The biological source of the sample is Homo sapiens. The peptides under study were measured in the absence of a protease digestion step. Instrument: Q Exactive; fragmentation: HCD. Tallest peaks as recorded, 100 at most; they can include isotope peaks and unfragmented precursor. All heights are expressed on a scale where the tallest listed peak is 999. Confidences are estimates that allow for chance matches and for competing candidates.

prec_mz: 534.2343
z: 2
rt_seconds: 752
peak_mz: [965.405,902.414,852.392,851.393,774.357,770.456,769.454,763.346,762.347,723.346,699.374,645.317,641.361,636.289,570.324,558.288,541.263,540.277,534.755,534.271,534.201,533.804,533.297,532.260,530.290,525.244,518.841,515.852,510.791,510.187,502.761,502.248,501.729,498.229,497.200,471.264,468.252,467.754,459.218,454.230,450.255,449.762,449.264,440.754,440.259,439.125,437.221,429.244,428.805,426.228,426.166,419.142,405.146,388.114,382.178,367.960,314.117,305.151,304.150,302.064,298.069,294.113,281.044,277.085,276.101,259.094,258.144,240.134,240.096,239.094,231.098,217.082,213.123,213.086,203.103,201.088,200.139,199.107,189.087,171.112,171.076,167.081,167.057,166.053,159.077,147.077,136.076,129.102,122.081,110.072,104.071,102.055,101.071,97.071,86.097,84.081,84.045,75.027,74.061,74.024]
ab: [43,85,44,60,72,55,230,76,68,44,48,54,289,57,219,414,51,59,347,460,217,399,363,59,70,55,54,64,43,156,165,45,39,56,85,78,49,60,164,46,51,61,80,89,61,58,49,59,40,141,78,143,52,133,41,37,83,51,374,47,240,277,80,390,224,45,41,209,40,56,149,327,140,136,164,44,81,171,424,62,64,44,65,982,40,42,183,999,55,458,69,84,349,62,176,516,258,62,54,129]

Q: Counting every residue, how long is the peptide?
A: A total of 9 residues.

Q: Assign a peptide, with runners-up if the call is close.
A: SEKNVSEQM[Oxidation]
Estimated confidence: 0.90

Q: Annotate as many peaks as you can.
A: 166.053 -> y1, 84.081 -> imm K-NH3, 189.087 -> a2, 558.288 -> b5, 277.085 -> y2-NH3, 101.071 -> imm Q, 217.082 -> b2, 294.113 -> y2, 84.045 -> imm E-H2O, 276.101 -> y2-H2O, 459.218 -> b4, 510.187 -> y4, 902.414 -> b8, 102.055 -> imm E, 774.357 -> b7, 530.290 -> a5, 167.057 -> y1 isotope, 851.393 -> y7, 540.277 -> b5-H2O, 429.244 -> int(KNVS), 645.317 -> b6, 405.146 -> y3-H2O, 541.263 -> b5-NH3, 852.392 -> y7 isotope

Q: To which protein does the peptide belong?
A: RecQ-mediated genome instability protein 1 (RMI1, Q9H9A7), residues 374 to 382.